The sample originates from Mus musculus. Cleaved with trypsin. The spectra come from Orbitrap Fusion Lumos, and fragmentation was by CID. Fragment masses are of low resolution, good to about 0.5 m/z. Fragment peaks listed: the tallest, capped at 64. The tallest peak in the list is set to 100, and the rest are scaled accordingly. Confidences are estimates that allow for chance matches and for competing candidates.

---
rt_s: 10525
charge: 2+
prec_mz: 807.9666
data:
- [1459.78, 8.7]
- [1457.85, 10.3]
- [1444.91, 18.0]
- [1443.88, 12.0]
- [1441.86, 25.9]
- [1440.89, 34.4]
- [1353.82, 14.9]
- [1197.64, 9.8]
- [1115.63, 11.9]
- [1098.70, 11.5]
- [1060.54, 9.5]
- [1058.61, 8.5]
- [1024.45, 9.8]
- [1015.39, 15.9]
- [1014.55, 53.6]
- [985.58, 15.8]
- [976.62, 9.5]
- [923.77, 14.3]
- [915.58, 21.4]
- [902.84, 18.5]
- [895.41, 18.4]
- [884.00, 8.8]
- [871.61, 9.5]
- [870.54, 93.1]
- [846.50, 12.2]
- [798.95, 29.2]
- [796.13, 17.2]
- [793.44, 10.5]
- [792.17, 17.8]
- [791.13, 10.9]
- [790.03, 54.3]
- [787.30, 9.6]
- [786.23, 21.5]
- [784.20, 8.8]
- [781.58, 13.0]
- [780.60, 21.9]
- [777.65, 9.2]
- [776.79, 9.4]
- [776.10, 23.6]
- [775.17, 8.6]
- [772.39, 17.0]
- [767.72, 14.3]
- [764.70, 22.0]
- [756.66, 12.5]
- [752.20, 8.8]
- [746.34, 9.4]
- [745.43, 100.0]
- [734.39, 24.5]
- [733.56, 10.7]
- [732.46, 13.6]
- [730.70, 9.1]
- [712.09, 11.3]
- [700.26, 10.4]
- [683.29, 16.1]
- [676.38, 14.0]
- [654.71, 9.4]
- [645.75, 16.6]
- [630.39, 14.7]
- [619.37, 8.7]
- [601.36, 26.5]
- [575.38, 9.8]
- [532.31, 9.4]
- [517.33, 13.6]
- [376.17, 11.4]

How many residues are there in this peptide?
Residue count: 13.

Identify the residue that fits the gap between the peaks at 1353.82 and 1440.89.
Here the gap is 87.07, a match for serine (S) with its residue mass of 87.03.

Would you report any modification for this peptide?
Yes; a TMT 6/10/11-plex tag on the N-terminus.

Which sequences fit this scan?
[TMT6plex]-TSVLDGIVPIESR (firm, 99%)

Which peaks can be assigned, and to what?
| m/z | ion |
|---|---|
| 517.33 | b3 |
| 601.36 | y5 |
| 630.39 | b4 |
| 745.43 | b5 |
| 746.34 | b5 13C |
| 798.95 | p-H2O 2+ |
| 870.54 | y8 |
| 871.61 | y8 13C |
| 915.58 | b7 |
| 985.58 | y9 |
| 1014.55 | b8 |
| 1015.39 | b8 13C |
| 1098.70 | y10 |
| 1197.64 | y11 |
| 1353.82 | b11 |
| 1440.89 | b12 |
| 1441.86 | b12 13C |